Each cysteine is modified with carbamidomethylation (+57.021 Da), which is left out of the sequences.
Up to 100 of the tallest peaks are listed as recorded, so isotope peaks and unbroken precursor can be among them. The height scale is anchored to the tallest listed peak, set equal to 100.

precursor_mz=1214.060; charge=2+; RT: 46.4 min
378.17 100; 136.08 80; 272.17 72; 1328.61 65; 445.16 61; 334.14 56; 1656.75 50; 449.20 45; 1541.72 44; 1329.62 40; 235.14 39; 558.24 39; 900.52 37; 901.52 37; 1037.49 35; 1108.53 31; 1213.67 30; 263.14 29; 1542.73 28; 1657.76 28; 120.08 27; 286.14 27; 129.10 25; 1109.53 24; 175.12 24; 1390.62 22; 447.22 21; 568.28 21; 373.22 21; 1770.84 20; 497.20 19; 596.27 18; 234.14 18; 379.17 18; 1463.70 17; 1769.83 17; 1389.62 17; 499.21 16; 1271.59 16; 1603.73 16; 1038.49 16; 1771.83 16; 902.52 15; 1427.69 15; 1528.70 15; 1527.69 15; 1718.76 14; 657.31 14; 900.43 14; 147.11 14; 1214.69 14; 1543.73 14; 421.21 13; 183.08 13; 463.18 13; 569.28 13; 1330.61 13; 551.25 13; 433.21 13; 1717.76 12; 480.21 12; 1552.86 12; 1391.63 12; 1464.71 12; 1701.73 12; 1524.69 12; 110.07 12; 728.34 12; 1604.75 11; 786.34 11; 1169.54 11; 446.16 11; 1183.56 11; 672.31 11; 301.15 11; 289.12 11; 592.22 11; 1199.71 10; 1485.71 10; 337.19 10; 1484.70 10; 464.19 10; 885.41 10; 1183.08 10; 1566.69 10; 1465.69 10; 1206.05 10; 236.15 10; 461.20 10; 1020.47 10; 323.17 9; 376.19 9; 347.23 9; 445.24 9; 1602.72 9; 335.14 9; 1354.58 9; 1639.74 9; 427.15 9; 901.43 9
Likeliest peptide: [Acetyl]-ASEDLVAATPDTTDLVNYSGAM[Oxidation]K - 40%
Observed mass: 2426.105 Da
What each peak is:
mz,ion
136.08,imm(Y)
445.16,b4+
558.24,b5+
129.10,y1-H2O+
1770.84,y17+
1463.70,y14-CH4SO+
1528.70,y14+ M+1
1527.69,y14+
657.31,b6+
900.43,b9+
147.11,y1+
183.08,b2-H2O+
1464.71,y14-CH4SO+ M+1
1524.69,b15-H2O+
728.34,b7+
786.34,y7+
446.16,b4+ M+1
672.31,y6+
885.41,y8+
445.24,y5-CH4SO+
427.15,b4-H2O+
901.43,b9+ M+1

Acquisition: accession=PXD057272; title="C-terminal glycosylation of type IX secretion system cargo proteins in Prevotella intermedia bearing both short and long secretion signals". Sample species: Prevotella intermedia ATCC 25611 = DSM 20706. Experimental condition: strain: ATCC 25611; medium: brain-heart infusion and tryptic soy broth with hemin, vitamin K and cysteine; time: 24 h growth. The digestion used trypsin. Instrument of acquisition: Orbitrap Fusion Lumos.